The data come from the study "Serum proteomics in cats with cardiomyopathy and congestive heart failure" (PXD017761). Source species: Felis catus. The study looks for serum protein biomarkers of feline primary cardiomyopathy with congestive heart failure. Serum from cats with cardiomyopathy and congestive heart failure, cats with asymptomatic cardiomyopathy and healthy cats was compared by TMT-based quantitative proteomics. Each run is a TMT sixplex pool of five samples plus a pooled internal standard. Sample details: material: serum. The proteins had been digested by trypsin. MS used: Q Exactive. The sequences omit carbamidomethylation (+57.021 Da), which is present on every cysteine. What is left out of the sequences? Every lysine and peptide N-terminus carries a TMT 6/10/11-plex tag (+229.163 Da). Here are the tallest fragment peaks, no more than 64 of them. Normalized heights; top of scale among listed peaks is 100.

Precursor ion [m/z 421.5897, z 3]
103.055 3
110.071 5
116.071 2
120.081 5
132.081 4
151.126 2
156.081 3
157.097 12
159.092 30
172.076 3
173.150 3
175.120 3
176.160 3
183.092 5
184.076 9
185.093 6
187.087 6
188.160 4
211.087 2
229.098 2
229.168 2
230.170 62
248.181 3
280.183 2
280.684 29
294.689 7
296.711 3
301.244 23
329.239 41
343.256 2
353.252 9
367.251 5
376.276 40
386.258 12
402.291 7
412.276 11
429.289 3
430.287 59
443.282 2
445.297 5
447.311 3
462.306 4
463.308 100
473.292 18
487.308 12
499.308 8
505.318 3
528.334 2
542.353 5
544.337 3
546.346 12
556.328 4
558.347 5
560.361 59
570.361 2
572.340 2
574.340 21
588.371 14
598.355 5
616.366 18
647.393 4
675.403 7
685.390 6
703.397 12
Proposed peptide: VTWSPSK [confident]
Modified residues: only the fixed ones
Formula: C53[13C]8H97N11[15N]2O15
Calculated monoisotopic mass: 1261.7436 Da
Error: +2.9 ppm
Share of listed intensity explained: 72%
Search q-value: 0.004
Residues the ladder does not order: none
Ion assignments:
103.055 3 <?>
110.071 5 <?>
116.071 2 <?>
120.081 5 <?>
132.081 4 <?>
151.126 2 <?>
156.081 3 <?>
157.097 12 <int(SP-CO)>
159.092 30 <Imm-W>
172.076 3 <?>
173.150 3 <?>
175.120 3 <?>
176.160 3 <?>
183.092 5 <?>
184.076 9 <?>
185.093 6 <int(SP)>
187.087 6 <?>
188.160 4 <?>
211.087 2 <?>
229.098 2 <?>
229.168 2 <?>
230.170 62 <whole tag>
248.181 3 <?>
280.183 2 <?>
280.684 29 <y3²⁺>
294.689 7 <?>
296.711 3 <?>
301.244 23 <a1>
329.239 41 <b1>
343.256 2 <?>
353.252 9 <?>
367.251 5 <?>
376.276 40 <y1>
386.258 12 <?>
402.291 7 <a2>
412.276 11 <b2-H2O>
429.289 3 <?>
430.287 59 <b2>
443.282 2 <?>
445.297 5 <y2-H2O>
447.311 3 <?>
462.306 4 <?>
463.308 100 <y2>
473.292 18 <?>
487.308 12 <?>
499.308 8 <?>
505.318 3 <?>
528.334 2 <?>
542.353 5 <y3-H2O>
544.337 3 <?>
546.346 12 <?>
556.328 4 <?>
558.347 5 <?>
560.361 59 <y3>
570.361 2 <?>
572.340 2 <?>
574.340 21 <?>
588.371 14 <a3>
598.355 5 <b3-H2O>
616.366 18 <b3>
647.393 4 <y4>
675.403 7 <a4>
685.390 6 <b4-H2O>
703.397 12 <b4>